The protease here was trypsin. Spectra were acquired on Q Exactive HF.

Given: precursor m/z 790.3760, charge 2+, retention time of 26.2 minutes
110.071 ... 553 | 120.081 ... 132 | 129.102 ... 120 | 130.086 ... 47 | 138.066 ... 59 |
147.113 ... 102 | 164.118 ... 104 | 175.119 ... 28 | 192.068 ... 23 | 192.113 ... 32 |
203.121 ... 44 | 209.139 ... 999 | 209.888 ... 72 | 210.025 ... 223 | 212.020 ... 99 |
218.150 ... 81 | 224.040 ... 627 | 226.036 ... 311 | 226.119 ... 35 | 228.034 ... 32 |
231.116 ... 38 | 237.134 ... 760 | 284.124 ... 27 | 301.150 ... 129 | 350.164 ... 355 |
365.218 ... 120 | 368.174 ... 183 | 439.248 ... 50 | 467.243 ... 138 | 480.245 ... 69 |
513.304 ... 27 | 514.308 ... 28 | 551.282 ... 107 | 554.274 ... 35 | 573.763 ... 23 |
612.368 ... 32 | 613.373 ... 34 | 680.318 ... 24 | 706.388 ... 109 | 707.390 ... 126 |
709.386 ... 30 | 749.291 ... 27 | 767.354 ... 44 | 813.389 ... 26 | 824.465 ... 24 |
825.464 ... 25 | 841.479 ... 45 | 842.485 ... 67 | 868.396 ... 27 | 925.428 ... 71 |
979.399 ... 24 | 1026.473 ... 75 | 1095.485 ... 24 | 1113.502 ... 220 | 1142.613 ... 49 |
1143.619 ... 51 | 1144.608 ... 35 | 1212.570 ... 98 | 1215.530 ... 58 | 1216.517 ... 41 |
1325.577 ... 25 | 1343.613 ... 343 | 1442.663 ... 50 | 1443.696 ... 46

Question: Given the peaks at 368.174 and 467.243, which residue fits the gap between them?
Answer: The spacing of 99.069 matches valine (V), whose residue mass is 99.068.

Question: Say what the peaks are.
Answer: immonium H at 110.071, immonium F at 120.081, y1-H2O at 129.102, y1-NH3 at 130.086, y1 at 147.113, VM-CO internal at 203.121, a2 at 209.139, y2 at 218.150, VM internal at 231.116, b2 at 237.134, b3-H2O at 350.164, y3 at 365.218, b3 at 368.174, a4 at 439.248, b4 at 467.243, y4 at 480.245, y5 at 551.282, b5 at 554.274, y6 at 680.318, y7 at 767.354, b8 at 813.389, y8 at 868.396, y9 at 925.428, y10 at 1026.473, y11-H2O at 1095.485, y11 at 1113.502, y12 at 1212.570, b12 at 1215.530, y13 at 1343.613

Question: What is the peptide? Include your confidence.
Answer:
1) HVMVSTGTSEADFAK, 99%

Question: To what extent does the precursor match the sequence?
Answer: Error +1.7 ppm vs. calculated m/z 790.3747.

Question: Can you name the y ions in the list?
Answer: y1, y2, y3, y4, y5, y6, y7, y8, y9, y10, y11, y12 and y13.

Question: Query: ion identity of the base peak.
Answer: m/z 209.139 is labelled a2, which refers to the first 2 residues (HV), charge 1+, minus CO.

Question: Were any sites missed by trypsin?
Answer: The peptide contains none.